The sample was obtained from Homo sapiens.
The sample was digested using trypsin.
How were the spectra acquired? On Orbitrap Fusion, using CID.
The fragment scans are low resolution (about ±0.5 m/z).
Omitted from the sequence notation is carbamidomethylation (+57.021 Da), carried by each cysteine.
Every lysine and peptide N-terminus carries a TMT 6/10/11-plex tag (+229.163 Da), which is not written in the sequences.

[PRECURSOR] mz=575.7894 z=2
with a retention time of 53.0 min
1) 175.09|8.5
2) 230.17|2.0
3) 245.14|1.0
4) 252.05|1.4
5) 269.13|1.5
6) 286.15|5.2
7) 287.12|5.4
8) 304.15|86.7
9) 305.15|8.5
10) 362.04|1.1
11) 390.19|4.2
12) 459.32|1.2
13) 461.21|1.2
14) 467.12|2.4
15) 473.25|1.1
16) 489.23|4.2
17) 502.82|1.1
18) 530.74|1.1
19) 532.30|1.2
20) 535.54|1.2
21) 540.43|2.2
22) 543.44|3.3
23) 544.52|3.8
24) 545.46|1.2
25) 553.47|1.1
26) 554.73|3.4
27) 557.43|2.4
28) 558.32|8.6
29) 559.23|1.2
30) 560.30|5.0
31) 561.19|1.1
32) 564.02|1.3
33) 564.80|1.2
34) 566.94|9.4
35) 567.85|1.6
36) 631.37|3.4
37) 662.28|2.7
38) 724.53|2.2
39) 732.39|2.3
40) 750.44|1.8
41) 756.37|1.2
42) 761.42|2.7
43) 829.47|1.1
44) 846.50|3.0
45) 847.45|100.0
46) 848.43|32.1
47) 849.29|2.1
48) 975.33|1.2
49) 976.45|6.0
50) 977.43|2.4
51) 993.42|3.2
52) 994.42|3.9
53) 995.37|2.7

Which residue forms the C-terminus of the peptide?
Arginine [R].

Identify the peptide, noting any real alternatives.
* CVAATDER (0.99)

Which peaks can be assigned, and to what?
175.09: y1
286.15: y2-H2O
304.15: y2
390.19: b1
489.23: b2
560.30: b3
561.19: b3 isotope
566.94: p-H2O++
631.37: b4
662.28: y6
732.39: b5
761.42: y7
847.45: b6
848.43: b6 isotope
976.45: b7
977.43: b7 isotope

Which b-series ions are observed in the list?
b1, b2, b3, b4, b5, b6 and b7.

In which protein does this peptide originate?
ATP-binding cassette sub-family C member 5 (ABCC5, O15440), residues 347 to 354.